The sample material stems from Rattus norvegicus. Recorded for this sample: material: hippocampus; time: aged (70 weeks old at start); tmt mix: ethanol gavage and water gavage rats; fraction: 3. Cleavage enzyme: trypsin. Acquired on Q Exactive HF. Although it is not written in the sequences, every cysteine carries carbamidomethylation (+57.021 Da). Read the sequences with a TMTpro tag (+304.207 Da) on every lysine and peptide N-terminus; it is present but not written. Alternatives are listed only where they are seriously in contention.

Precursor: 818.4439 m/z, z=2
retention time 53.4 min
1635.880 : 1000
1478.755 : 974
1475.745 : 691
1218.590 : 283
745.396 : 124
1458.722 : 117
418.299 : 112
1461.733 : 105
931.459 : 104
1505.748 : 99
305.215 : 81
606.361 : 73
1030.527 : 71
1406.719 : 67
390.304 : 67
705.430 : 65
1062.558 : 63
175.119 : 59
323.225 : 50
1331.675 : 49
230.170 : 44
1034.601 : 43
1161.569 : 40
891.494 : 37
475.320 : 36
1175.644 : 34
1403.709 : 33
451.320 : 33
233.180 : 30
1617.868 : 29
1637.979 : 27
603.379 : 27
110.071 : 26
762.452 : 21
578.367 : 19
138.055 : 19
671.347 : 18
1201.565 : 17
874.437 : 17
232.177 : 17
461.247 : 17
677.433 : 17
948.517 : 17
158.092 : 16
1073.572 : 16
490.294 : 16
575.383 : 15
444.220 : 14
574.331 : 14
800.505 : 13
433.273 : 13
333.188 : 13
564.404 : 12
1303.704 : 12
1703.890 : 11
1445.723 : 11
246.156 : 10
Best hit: IGMVGEGNIQSAR, probability 0.99
Chemical formula: C62[13C]7H119N19[15N]2O22S; Mass error: -0.1 ppm; Matched intensity: 49%; Backbone bonds with an ion: 12 of 12; Taxon: Rattus norvegicus; Measured neutral mass: 1634.873 Da
Ion assignments: 158.092 (y1-NH3) | 175.119 (y1) | 246.156 (y2) | 305.215 (cleaved tag) | 333.188 (y3) | 390.304 (a1) | 418.299 (b1) | 444.220 (y4-NH3) | 461.247 (y4) | 475.320 (b2) | 574.331 (y5) | 578.367 (a3) | 606.361 (b3) | 671.347 (y6-NH3) | 677.433 (a4) | 705.430 (b4) | 745.396 (y7) | 762.452 (b5) | 874.437 (y8) | 891.494 (b6) | 931.459 (y9) | 948.517 (b7) | 1030.527 (y10) | 1062.558 (b8) | 1161.569 (y11) | 1175.644 (b9) | 1201.565 (y12-NH3) | 1218.590 (y12) | 1303.704 (b10) | 1635.880 (p)